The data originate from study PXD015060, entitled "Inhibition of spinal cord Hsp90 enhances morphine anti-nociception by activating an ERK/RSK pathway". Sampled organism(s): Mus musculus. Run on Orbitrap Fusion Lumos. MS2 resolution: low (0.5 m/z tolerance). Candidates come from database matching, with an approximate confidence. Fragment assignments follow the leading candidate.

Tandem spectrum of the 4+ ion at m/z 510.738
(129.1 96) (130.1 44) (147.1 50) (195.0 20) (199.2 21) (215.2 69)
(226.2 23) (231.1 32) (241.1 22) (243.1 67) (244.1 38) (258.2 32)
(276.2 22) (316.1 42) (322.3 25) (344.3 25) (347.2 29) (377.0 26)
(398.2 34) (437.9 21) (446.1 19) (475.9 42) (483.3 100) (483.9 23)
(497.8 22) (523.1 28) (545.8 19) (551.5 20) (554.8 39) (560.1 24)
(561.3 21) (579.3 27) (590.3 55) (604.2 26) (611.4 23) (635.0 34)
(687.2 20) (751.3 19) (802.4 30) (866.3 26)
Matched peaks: y1 at 147.1, y2 at 276.2, y3 at 347.2, y5 at 604.2, y6 at 751.3, y7 at 866.3, y8^2 at 497.8, y9^2 at 554.8, y10^2 at 611.4, b2 at 243.1, y1-H2O at 129.1, y9-H2O^2 at 545.8, a2 at 215.2
Plausible peptides:
1. IEEGM[Oxidation]DQINKDM[Oxidation]KEAEK: 99%
Monoisotopic mass: 2038.9187 Da
Matched intensity: 37%
From protein: Synaptosomal-associated protein 25 (Snap25, P60879)
Order taken from the database: I1-E2, E3-Q7, K13-E14